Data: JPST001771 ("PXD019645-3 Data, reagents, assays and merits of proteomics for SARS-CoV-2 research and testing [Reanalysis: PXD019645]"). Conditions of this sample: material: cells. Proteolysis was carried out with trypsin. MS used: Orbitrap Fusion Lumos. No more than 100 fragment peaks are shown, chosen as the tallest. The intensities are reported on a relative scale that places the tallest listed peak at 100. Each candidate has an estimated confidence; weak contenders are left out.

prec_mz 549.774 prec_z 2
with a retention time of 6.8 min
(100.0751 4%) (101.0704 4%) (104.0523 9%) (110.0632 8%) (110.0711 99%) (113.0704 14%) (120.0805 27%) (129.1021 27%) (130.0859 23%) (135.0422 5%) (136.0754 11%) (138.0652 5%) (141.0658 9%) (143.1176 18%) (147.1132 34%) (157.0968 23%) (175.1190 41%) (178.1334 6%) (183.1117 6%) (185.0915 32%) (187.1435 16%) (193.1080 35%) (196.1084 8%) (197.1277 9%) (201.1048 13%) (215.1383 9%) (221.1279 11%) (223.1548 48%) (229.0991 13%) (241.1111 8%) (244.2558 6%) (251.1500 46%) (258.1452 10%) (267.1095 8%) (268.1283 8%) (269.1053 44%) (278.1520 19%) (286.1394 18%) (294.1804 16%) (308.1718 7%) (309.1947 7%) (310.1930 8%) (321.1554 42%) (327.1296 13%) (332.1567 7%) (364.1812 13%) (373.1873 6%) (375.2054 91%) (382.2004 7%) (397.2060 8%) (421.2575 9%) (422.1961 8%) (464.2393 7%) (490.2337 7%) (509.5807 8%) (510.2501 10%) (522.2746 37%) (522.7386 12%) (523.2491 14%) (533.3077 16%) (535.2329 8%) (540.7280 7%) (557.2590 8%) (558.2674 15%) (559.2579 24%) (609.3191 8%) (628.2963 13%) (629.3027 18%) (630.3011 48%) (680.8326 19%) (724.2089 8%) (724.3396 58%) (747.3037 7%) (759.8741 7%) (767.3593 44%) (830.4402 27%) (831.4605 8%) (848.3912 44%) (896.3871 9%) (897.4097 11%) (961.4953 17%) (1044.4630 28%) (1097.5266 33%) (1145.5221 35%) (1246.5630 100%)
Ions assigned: 147.11: y1 +K, 278.15: y2 +M, 375.21: y3 +P, 490.23: y4 +D, 830.44: y7 +LQV, 961.50: y8 +M, 269.11: b2 +HM, 510.25: b4 +LQ, 609.32: b5 +V, 724.34: b6 +D, 129.10: y1-H2O, 130.09: y1-NH3, 364.18: b3-H2O, 241.11: a2, 373.19: int(MLQ), 101.07: imm. Q, 104.05: imm. M, 110.07: imm. H
Peptide call: HMLQVDPMK
Estimated probability: 0.99
Runners-up: none close
Modified residues: none
Molecular formula: C47H79N13O13S2
Calculated mass: 1097.5362 Da
Bonds covered: 7 of 8
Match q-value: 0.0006
Measured neutral mass: 1097.533 Da